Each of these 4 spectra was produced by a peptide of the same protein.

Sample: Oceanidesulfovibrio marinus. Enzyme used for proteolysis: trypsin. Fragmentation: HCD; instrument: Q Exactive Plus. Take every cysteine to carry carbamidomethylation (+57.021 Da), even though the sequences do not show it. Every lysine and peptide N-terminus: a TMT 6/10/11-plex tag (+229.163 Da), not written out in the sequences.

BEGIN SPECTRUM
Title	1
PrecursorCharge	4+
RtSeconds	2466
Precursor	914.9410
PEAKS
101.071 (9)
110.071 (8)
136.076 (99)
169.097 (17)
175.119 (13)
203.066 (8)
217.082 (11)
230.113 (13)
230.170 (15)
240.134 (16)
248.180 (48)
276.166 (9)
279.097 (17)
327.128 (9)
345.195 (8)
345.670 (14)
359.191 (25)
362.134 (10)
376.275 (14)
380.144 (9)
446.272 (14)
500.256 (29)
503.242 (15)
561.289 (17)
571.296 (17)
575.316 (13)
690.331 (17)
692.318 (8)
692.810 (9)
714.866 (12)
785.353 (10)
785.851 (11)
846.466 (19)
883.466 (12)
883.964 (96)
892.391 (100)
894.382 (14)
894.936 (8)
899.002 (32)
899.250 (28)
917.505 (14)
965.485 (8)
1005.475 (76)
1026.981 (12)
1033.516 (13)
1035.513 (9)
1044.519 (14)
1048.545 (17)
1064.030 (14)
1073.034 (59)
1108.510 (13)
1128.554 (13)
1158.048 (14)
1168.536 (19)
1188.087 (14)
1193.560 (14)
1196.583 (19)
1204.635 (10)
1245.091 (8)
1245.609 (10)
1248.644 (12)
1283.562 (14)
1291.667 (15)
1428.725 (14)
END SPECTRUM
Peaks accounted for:
  175.119 y1+ +R
  276.166 y2+ +T
  446.272 y4+ +AV
  575.316 y5+ +E
  846.466 y8+ +GTI
  917.505 y9+ +A
  1048.545 y10+ +M
  1204.635 y12+ +GV
  1291.667 y13+ +S
  1428.725 y14+ +H
  714.866 y14++
  965.485 y19++
  1044.519 y21++ +GT
  1073.034 y22++ +G
  1245.091 y25++ +DTQ
  561.289 b3+ +EAM
  690.331 b4+ +E
  892.391 b6+ +SD
  1005.475 b7+ +I
  1168.536 b8+ +Y
  1283.562 b9+ +D
  1035.513 y21-H2O++
  1064.030 y22-H2O++
  1128.554 y23-NH3++
  203.066 internal SD
  217.082 internal ES
  230.113 internal TQ
  279.097 internal YD
  362.134 internal YDT-H2O
  380.144 internal YDT
  101.071 imm(Q)
  110.071 imm(H)
  136.076 imm(Y)
  230.170 intact tag
Leading candidate: EAMESDIYDTQGGTTTEGIHSGVMAGTIEAVTR
Probability correct: 0.99

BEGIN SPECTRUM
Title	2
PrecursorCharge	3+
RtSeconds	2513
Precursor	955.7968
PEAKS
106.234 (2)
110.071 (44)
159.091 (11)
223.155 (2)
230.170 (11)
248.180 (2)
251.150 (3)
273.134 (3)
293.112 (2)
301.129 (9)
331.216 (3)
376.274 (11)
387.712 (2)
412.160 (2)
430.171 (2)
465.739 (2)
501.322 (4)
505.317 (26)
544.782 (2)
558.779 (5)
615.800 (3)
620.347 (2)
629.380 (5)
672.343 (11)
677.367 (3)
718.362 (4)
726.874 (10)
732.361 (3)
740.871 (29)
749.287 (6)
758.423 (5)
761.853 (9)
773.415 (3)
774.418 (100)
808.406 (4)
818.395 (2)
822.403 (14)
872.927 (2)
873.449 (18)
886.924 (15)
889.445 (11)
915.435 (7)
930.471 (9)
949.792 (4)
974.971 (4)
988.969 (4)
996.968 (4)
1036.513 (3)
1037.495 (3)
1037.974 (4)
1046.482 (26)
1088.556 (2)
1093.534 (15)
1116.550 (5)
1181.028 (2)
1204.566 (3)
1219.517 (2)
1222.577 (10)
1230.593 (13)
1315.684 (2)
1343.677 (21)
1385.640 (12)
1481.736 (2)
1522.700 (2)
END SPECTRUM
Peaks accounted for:
  376.274 y1+ +K
  505.317 y2+ +E
  620.347 y3+ +D
  677.367 y4+ +G
  774.418 y5+ +P
  387.712 y5++
  889.445 y6+ +D
  1036.513 y7+ +F
  1093.534 y8+ +G
  1222.577 y9+ +E
  1385.640 y10+ +Y
  1522.700 y11+ +H
  761.853 y11++
  818.395 y12++ +L
  996.968 y15++ +GWN
  331.216 b1+ +T
  501.322 b3+ +GL
  629.380 b4+ +Q
  758.423 b5+ +E
  873.449 b6+ +D
  930.471 b7+ +G
  1116.550 b8+ +W
  1230.593 b9+ +N
  1343.677 b10+ +L
  740.871 b11++ +H
  822.403 b12++ +Y
  886.924 b13++ +E
  915.435 b14++ +G
  988.969 b15++ +F
  1046.482 b16++ +D
  1181.028 b19++ +PGD
  1204.566 y9-H2O+
  732.361 b11-NH3++
  1037.974 b16-NH3++
  1088.556 a8+
  1315.684 a10+
  949.792 p-H2O+++
  223.155 internal LH-CO
  251.150 internal LH
  273.134 internal WN-CO
  293.112 internal YE
  301.129 internal WN
  412.160 internal HYE-H2O
  430.171 internal HYE
  110.071 imm(H)
  159.091 imm(W)
  230.170 intact tag
Leading candidate: TGLQEDGWNLHYEGFDPGDEK
Probability correct: 0.99

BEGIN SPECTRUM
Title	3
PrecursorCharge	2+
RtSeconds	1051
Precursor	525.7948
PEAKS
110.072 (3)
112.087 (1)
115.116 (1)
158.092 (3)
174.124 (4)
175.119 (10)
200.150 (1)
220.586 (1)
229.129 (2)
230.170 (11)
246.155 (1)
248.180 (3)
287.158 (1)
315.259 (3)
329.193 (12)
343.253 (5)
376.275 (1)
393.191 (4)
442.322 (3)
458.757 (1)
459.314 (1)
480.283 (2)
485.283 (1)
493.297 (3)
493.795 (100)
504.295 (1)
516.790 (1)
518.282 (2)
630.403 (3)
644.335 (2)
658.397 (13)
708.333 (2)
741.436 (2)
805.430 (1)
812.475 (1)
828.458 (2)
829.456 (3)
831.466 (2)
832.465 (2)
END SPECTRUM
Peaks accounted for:
  175.119 y1+ +R
  246.155 y2+ +A
  393.191 y3+ +M(+15.99)
  708.333 y6+ +VTD
  343.253 b1+ +L
  442.322 b2+ +V
  658.397 b4+ +TD
  805.430 b5+ +M(+15.99)
  158.092 y1-NH3+
  229.129 y2-NH3+
  329.193 y3-CH4SO+
  644.335 y6-CH4SO+
  741.436 b5-CH4SO+
  812.475 b6-CH4SO+
  315.259 a1+
  630.403 a4+
  493.795 p-CH4SO++
  516.790 p-H2O++
  112.087 imm(R-NH3)
  230.170 intact tag
Leading candidate: LVTDM(+15.99)AR
Probability correct: 0.99

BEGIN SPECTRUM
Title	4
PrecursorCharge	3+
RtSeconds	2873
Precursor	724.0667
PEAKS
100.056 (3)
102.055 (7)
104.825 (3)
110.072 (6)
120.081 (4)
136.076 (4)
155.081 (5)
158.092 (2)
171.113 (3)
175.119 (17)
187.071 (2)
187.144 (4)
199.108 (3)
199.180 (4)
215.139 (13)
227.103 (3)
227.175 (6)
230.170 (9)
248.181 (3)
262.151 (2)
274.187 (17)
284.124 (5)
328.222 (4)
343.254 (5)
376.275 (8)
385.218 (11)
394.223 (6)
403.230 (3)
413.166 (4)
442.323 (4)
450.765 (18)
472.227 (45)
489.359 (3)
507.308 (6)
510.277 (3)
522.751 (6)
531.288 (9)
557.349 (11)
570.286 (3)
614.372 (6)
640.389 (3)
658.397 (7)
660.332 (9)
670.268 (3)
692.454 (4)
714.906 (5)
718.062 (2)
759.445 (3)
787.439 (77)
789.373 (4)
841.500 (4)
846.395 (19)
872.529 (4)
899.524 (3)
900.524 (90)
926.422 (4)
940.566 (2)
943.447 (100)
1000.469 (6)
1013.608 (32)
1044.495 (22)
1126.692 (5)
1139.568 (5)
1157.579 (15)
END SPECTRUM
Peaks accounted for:
  175.119 y1+ +R
  274.187 y2+ +V
  403.230 y3+ +E
  531.288 y4+ +Q
  660.332 y5+ +E
  789.373 y6+ +E
  846.395 y7+ +G
  943.447 y8+ +P
  472.227 y8++
  1044.495 y9+ +T
  522.751 y9++
  1157.579 y10+ +L
  343.254 b1+ +I
  442.323 b2+ +V
  557.349 b3+ +D
  658.397 b4+ +T
  787.439 b5+ +E
  900.524 b6+ +L
  1013.608 b7+ +I
  1126.692 b8+ +L
  158.092 y1-NH3+
  385.218 y3-H2O+
  926.422 y8-NH3+
  1139.568 y10-H2O+
  570.286 y10-H2O++
  640.389 b4-H2O+
  759.445 a5+
  872.529 a6+
  718.062 p-H2O+++
  155.081 internal PG
  171.113 internal TP-CO
  187.071 internal GE
  187.144 internal LT-CO
  199.108 internal TP
  199.180 internal LI-CO
  215.139 internal LT
  227.175 internal LI
  284.124 internal PGE
  328.222 internal ILT
  413.166 internal PGEE
  670.268 internal PGEEQE
  102.055 imm(E)
  230.170 intact tag
Leading candidate: IVDTELILTPGEEQEVR
Probability correct: 0.99

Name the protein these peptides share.
Beta-phosphoglucomutase (DQK91_13155, A0A6P1ZF19).

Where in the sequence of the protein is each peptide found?
TGLQEDGWNLHYEGFDPGDEK (252-272), LVTDMAR (486-492), EAMESDIYDTQGGTTTEGIHSGVMAGTIEAVTR (949-981), IVDTELILTPGEEQEVR (1042-1058).

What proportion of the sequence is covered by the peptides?
Coverage by residue: 78 of 1059 (7%).